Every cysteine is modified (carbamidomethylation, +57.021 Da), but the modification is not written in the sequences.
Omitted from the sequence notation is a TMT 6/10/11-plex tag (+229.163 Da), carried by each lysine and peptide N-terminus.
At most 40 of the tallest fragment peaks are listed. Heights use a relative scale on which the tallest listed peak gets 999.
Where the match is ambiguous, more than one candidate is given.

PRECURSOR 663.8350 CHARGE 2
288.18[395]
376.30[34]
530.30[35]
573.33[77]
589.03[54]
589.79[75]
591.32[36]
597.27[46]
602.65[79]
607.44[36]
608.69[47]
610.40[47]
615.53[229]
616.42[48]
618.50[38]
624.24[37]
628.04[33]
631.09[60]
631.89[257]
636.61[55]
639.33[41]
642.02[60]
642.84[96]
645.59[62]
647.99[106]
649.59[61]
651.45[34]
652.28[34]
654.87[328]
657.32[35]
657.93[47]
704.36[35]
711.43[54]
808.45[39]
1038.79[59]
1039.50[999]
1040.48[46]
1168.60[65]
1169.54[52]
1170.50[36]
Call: CNSLGYDIR, 85%
Calculated monoisotopic mass: 1325.6601 Da
Bond coverage: 3 of 8
Source protein: Hepatic triacylglycerol lipase (Lipc, P07867)
Neutral mass: 1325.655 Da
Ions assigned: [(288.18, "y2"), (591.32, "b3"), (704.36, "b4"), (1039.50, "b7"), (573.33, "b3-H2O"), (654.87, "p-H2O²⁺"), (1040.48, "b7 iso1")]

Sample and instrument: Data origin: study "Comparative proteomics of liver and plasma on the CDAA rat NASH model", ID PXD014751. Biological source: Rattus norvegicus. Recorded for this sample: strain: Han Wistar (RjHan:WI); time: 12 weeks on diet; diet: CDAA and CSAA animals mixed in one TMT plex. For digestion, trypsin was used. Fragment spectra were generated by CID and measured on Orbitrap Fusion Lumos. Low-resolution MS/MS; allow 0.5 m/z on fragment masses.